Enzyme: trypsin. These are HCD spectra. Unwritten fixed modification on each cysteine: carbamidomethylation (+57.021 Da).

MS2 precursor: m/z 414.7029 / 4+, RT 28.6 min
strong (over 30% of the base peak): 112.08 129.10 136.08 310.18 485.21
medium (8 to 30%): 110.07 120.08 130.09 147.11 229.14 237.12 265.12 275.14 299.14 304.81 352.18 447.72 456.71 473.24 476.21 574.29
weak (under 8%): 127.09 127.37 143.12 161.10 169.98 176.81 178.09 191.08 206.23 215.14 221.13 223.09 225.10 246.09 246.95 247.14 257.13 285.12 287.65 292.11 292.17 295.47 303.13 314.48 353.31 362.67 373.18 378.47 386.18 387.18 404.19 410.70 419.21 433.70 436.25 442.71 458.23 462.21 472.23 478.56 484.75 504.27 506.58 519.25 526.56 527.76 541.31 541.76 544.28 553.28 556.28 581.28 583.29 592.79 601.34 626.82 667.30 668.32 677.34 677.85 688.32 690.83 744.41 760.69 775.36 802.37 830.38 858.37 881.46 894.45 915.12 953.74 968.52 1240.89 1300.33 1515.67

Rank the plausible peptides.
(+42.01)-PYTFHSHGITYYK, probability 0.99

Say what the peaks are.
110.07 -> H immonium, 112.08 -> a1+, 120.08 -> F immonium, 129.10 -> y1-H2O+, 130.09 -> y1-NH3+, 136.08 -> Y immonium, 147.11 -> y1+, 215.14 -> int(IT), 225.10 -> int(HS), 237.12 -> y3++, 265.12 -> int(YT), 275.14 -> a2+, 285.12 -> b2-H2O+, 287.65 -> y4++, 292.17 -> y2-H2O+, 303.13 -> b2+, 304.81 -> b7+++, 310.18 -> y2+, 386.18 -> b3-H2O+, 404.19 -> b3+, 456.71 -> b7++, 473.24 -> y3+, 476.21 -> b8-H2O++, 484.75 -> y8++, 485.21 -> b8++, 541.76 -> b9++, 544.28 -> y9-H2O++, 553.28 -> y9++, 556.28 -> y4-H2O+, 574.29 -> y4+, 583.29 -> b10-H2O++, 626.82 -> y10++, 668.32 -> y11-H2O++, 677.34 -> y11++, 688.32 -> b5+, 744.41 -> y6+, 881.46 -> y7+

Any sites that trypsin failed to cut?
No missed cleavages.

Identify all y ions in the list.
y1, y2, y3, y4, y6, y7, y8, y9, y10 and y11.

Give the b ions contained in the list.
b2, b3, b5, b7, b8 and b9.

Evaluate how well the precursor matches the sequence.
A theoretical m/z of 414.7018 puts the error at +2.7 ppm.